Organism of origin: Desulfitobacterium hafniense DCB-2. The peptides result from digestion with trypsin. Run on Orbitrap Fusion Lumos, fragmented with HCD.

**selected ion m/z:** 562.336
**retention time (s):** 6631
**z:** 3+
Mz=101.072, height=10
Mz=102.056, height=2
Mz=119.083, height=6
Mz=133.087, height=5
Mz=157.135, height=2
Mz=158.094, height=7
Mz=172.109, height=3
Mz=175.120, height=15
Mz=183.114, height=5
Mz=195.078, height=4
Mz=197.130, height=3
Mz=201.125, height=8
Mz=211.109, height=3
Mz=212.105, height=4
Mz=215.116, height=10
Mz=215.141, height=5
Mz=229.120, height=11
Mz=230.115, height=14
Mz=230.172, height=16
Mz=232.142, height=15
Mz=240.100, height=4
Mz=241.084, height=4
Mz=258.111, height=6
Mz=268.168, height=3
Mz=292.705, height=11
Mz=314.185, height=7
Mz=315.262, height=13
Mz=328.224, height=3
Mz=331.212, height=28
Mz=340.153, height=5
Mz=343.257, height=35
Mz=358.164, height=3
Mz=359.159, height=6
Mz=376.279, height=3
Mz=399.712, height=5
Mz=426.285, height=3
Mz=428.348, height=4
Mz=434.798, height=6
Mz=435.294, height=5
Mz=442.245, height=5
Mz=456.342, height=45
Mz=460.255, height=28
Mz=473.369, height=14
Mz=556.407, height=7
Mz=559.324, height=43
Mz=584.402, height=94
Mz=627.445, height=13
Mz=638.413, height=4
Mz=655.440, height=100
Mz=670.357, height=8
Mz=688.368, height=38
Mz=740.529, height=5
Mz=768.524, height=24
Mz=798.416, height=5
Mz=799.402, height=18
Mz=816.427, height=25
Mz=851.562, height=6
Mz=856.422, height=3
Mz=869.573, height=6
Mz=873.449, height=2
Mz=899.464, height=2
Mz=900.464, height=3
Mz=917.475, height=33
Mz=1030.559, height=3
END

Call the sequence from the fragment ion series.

The precursor at m/z 562.336, charge 3+, has a neutral mass of 1683.986 Da.

y series | from C-terminus | start H2O + H+ (19.018):
y1 175.120: +156.102 = R
y2 232.142: +57.022 = G
y3 331.212: +99.070 = V
y4 460.255: +129.043 = E
y5 559.324: +99.069 = V
y6 688.368: +129.044 = E
y7 816.427: +128.059 = Q
y8 917.475: +101.048 = T
y9 1030.559: +113.084 = L/I
From the last y ion to the intact peptide (MH+): 654.43 = a stretch that the mass alone does not identify

b ions in order from the N-terminus, measured from a proton (1.007):
b1 343.257: +342.250 = L/I with the terminal +229.16
b2 456.342: +113.085 = L/I
b3 584.402: +128.060 = Q
b4 655.440: +71.038 = A
b5 768.524: +113.084 = L/I
b6 869.573: +101.049 = T

Peptide matched to the spectrum: (+229.16)-IIQALTQEVEVGR, computed mass 1683.972 Da. Note that the steps do not separate L from I.

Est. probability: 99%
Peak identities: immonium Q 101.072, immonium E 102.056, y1-NH3 158.094, y1 175.120, internal LT-H2O 197.130, internal EV-CO 201.125, internal EV-H2O 211.109, internal TQ-H2O 212.105, y2-NH3 215.116, internal LT 215.141, internal EV 229.120, internal TQ 230.115, intact tag 230.172, y2 232.142, internal QE-H2O 240.100, internal QE 258.111, y3-NH3 314.185, a1 315.262, y3 331.212, internal EVE-H2O 340.153, b1 343.257, internal EVE 358.164, internal TQE 359.159, y7-H2O++ 399.712, a2 428.348, y4-H2O 442.245, b2 456.342, y4 460.255, a3 556.407, y5 559.324, b3 584.402, a4 627.445, b4-NH3 638.413, b4 655.440, y6-H2O 670.357, y6 688.368, a5 740.529, b5 768.524, y7-H2O 798.416, y7-NH3 799.402, y7 816.427, b6-H2O 851.562, b6 869.573, y8-H2O 899.464, y8-H2O iso1 900.464, y8 917.475, y9 1030.559